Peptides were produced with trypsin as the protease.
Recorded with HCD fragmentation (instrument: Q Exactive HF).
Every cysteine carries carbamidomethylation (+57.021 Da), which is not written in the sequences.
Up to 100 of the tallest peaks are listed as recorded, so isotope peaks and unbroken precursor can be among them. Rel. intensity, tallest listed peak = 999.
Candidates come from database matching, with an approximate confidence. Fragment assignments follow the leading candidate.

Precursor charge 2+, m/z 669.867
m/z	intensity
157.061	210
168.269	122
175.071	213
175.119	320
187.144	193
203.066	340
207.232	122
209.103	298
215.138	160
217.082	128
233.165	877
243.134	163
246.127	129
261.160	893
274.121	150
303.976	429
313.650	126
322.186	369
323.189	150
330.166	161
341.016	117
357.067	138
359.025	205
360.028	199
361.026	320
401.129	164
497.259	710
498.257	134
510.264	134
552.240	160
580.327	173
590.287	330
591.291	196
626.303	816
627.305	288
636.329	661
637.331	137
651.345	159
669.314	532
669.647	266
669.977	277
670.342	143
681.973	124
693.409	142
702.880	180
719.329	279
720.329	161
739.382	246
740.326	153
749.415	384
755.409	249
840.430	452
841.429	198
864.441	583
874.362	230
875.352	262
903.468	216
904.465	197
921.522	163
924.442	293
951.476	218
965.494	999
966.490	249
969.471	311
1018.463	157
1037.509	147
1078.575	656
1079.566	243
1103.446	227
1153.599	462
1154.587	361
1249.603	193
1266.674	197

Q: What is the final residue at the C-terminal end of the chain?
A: Arginine (R)

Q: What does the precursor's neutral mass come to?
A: It is 1337.719 Da, since (m/z − 1.00728) × 2 gives that value.

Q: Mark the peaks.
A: 965.49 (y9), 261.16 (b2), 233.17 (a2), 636.33 (y6), 1078.58 (y10), 864.44 (y8), 749.42 (y7), 175.12 (y1), 966.49 (y9 isotope), 330.17 (internal LTD), 637.33 (y6 isotope)

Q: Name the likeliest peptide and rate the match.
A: LFLTDISSSSLR
Certainty: 0.99
Lower-ranked matches: none
Probable second peptide in the scan: SDSEIAHIALETLEGHQR (3+, m/z 669.34): 203.07 (b2), 497.26 (y4), 626.30 (y5), 739.38 (y6), 740.33 (b7), 840.43 (y7), 924.44 (b9), 969.47 (y8), 1153.60 (y10), 1266.67 (y11)